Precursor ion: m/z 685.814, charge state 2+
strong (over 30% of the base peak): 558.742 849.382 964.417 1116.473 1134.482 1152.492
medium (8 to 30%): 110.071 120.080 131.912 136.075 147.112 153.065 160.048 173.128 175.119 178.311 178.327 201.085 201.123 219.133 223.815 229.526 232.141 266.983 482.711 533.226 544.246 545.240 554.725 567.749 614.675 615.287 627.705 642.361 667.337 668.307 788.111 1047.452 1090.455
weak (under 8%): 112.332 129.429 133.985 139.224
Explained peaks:
110.071 → Imm-H
120.080 → Imm-F
136.075 → Imm-Y
201.123 → y2-H2O
219.133 → y2
482.711 → b9²⁺
533.226 → b10²⁺
544.246 → b5
567.749 → b11-H2O²⁺
615.287 → b6
668.307 → b7-H2O
849.382 → b8
964.417 → b9
1047.452 → b10-H2O
1134.482 → b11-H2O
1152.492 → b11
First choice: AFSHTAAYDTSIS
Confidence: 99%
Calculated mass: 1369.6150 Da
Matched intensity: 55%
Bonds covered: 6 of 12
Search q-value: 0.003
Measured neutral mass: 1369.613 Da
Cleavage: one end was not made by the enzyme
Order not shown by the fragments: A1-T5, A7-Y8, I12-S13

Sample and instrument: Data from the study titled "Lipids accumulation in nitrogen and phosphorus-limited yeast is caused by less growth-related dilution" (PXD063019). The study's record names Yarrowia lipolytica and Rhodotorula toruloides. Sample conditions: strain: IFO0880; material: cells; method: label-free data-dependent acquisition, Orbitrap Fusion Lumos. Protein cleavage by trypsin. Fragmentation | HCD.